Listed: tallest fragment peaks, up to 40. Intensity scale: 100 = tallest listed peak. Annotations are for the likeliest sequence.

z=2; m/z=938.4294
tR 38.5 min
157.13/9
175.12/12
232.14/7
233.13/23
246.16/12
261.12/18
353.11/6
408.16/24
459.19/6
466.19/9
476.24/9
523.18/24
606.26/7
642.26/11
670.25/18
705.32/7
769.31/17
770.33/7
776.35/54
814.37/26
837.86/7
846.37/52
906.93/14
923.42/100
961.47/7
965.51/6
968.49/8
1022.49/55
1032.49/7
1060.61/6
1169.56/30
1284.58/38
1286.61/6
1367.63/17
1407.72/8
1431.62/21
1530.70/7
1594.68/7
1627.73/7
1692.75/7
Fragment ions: 157.13 -> a2, 175.12 -> y1, 233.13 -> internal-PY-CO, 246.16 -> y2, 261.12 -> internal-PY, 408.16 -> internal-PYM(+15.99), 476.24 -> y4, 523.18 -> internal-PYM(+15.99)D, 670.25 -> internal-PYM(+15.99)DF, 776.35 -> y7, 814.37 -> y14-CH4SO²⁺, 837.86 -> y14-NH3²⁺, 846.37 -> y14²⁺, 923.42 -> y8, 1022.49 -> y9, 1169.56 -> y10, 1284.58 -> y11, 1431.62 -> y12, 1594.68 -> y13, 1627.73 -> y14-CH4SO
Matches:
  ALPYM(+15.99)DFVFGNETEAR (99%)
Mods: oxidation on M5
Precursor error: -3.5 ppm
Matched intensity: 77%
Backbone bonds with an ion: 11 of 15
Measured neutral mass: 1874.844 Da
Stretches of unproven order: A1-L2, G10-E12, T13-E14

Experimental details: Species of origin: Nicotiana benthamiana. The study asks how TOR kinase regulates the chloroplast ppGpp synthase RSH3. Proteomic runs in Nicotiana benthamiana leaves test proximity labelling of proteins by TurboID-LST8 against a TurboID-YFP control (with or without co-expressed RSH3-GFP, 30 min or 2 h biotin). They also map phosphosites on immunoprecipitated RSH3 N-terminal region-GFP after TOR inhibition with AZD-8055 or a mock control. Conditions of this sample: material: leaf; treatment: biotin labelling; extract: streptavidin enrichment of biotinylated proteins. Digested with trypsin. The fragmentation method was HCD, and the measurements were made on Q Exactive.